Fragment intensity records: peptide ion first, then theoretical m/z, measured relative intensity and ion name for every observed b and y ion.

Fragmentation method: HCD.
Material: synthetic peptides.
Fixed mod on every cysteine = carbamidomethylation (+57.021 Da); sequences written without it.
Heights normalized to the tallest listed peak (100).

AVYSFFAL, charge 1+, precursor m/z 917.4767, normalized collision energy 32
132.1019	5	y1
171.1128	100	b2
203.1390	22	y2
334.1761	68	b3
350.2074	18	y3
421.2082	60	b4
568.2766	23	b5
715.3450	13	b6
786.3821	7	b7

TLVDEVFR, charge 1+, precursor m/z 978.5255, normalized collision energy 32
175.1190	35	y1
215.1390	16	b2
314.2074	6	b3
322.1874	5	y2
421.2558	23	y3
429.2344	8	b4
550.2984	100	y4
558.2770	26	b5
657.3454	11	b6
665.3253	6	y5

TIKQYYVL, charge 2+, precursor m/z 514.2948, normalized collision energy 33
132.1019	100	y1
215.1390	26	b2
231.1703	30	y2
471.2926	15	b4
634.3559	52	b5
797.4192	47	b6
813.4505	22	y6
896.4876	15	b7

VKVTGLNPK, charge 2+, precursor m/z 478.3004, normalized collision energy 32
147.1128	4	y1
228.1707	26	b2
244.1656	20	y2
327.2391	11	b3
358.2085	9	y3
428.2867	1	b4
428.7662	38	y8++
471.2926	2	y4
528.3140	12	y5
629.3617	55	y6
712.4352	2	b7
728.4301	100	y7
856.5251	5	y8

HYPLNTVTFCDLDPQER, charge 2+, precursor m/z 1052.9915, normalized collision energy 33
175.1190	5	y1
301.1295	70	b2
511.2664	2	b4
529.2729	100	y4
644.2998	2	y5
757.3839	8	y6
825.4254	2	b7
872.4108	2	y7
902.9304	3	y15++
984.4620	3	y16++
1032.4415	5	y8
1179.5099	5	y9
1280.5576	13	y10
1379.6260	4	y11
1480.6737	3	y12
1576.7101	3	b13
1804.8534	8	y15